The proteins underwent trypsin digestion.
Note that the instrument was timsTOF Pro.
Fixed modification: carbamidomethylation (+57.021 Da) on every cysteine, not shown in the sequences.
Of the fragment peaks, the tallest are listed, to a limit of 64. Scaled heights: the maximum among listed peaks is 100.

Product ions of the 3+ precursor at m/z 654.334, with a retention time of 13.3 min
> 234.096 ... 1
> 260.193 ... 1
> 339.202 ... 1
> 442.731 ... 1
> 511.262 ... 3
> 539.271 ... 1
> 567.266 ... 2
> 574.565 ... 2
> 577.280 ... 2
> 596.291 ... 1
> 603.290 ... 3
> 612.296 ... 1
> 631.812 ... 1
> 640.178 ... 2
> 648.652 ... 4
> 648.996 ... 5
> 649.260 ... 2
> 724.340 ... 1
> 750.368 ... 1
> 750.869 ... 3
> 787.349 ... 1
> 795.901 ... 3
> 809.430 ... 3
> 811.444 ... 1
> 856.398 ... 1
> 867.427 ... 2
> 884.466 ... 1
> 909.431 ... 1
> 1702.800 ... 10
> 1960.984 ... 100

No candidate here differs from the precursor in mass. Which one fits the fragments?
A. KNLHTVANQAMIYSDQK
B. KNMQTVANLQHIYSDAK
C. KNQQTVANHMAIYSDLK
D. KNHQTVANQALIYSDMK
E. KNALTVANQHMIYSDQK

Option: C; peptide: KNQQTVANHMAIYSDLK.

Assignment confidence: very high, 99%
Peaks accounted for:
260.193 → y2
442.731 → b8++
511.262 → b9++
539.271 → y9++
596.291 → y10++
603.290 → b11-H2O++
612.296 → b11++
631.812 → y11++
648.652 → precursor-NH3+++
750.368 → b13++
795.901 → y14++
809.430 → y7
867.427 → b8-NH3
884.466 → b8
1960.984 → precursor